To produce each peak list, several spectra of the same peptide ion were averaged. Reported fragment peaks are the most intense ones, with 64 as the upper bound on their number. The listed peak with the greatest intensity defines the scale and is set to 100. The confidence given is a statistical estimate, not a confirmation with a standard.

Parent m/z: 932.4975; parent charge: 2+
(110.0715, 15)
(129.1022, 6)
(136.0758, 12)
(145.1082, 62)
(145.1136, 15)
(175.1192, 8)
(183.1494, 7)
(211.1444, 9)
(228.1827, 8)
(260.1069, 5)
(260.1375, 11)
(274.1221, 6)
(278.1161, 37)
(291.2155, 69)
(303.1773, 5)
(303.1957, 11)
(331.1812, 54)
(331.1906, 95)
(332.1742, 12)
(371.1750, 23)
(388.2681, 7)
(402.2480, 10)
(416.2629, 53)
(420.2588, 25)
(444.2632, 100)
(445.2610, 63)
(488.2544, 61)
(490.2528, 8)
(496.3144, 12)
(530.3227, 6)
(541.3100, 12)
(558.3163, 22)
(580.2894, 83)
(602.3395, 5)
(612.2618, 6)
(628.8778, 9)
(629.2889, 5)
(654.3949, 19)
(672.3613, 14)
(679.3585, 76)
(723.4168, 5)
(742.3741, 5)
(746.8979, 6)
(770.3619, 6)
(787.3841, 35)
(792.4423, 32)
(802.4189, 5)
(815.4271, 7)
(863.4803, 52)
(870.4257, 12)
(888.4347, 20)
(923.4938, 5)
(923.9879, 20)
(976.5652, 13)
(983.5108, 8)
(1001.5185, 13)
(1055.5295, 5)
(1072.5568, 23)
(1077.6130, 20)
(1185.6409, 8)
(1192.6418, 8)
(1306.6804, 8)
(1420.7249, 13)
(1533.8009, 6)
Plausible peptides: {"[+144.1021]-WINNDTIAIVC[+57.0215]EK[+144.1021]": 0.99}
Matched intensity: 56%
Order not fixed by the main ion series: none
Peak annotations:
(110.0715, 15) <unassigned>
(129.1022, 6) <unassigned>
(136.0758, 12) <unassigned>
(145.1082, 62) <intact tag>
(145.1136, 15) <unassigned>
(175.1192, 8) <unassigned>
(183.1494, 7) <unassigned>
(211.1444, 9) <unassigned>
(228.1827, 8) <unassigned>
(260.1069, 5) <internal VC[+57.0215]>
(260.1375, 11) <unassigned>
(274.1221, 6) <unassigned>
(278.1161, 37) <unassigned>
(291.2155, 69) <y1>
(303.1773, 5) <unassigned>
(303.1957, 11) <a1>
(331.1812, 54) <unassigned>
(331.1906, 95) <b1>
(332.1742, 12) <unassigned>
(371.1750, 23) <unassigned>
(388.2681, 7) <unassigned>
(402.2480, 10) <y2-H2O>
(416.2629, 53) <unassigned>
(420.2588, 25) <y2>
(444.2632, 100) <unassigned>
(445.2610, 63) <unassigned>
(488.2544, 61) <unassigned>
(490.2528, 8) <unassigned>
(496.3144, 12) <unassigned>
(530.3227, 6) <a3>
(541.3100, 12) <unassigned>
(558.3163, 22) <b3>
(580.2894, 83) <y3>
(602.3395, 5) <unassigned>
(612.2618, 6) <unassigned>
(628.8778, 9) <unassigned>
(629.2889, 5) <unassigned>
(654.3949, 19) <unassigned>
(672.3613, 14) <b4>
(679.3585, 76) <y4>
(723.4168, 5) <unassigned>
(742.3741, 5) <unassigned>
(746.8979, 6) <unassigned>
(770.3619, 6) <b5-NH3>
(787.3841, 35) <b5>
(792.4423, 32) <y5>
(802.4189, 5) <unassigned>
(815.4271, 7) <unassigned>
(863.4803, 52) <y6>
(870.4257, 12) <b6-H2O>
(888.4347, 20) <b6>
(923.4938, 5) <precursor-H2O(2+)>
(923.9879, 20) <precursor-NH3(2+)>
(976.5652, 13) <y7>
(983.5108, 8) <b7-H2O>
(1001.5185, 13) <b7>
(1055.5295, 5) <b8-NH3>
(1072.5568, 23) <b8>
(1077.6130, 20) <y8>
(1185.6409, 8) <b9>
(1192.6418, 8) <y9>
(1306.6804, 8) <y10>
(1420.7249, 13) <y11>
(1533.8009, 6) <y12>

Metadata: Species of origin: Plasmodium falciparum. Method used for fragmentation: HCD.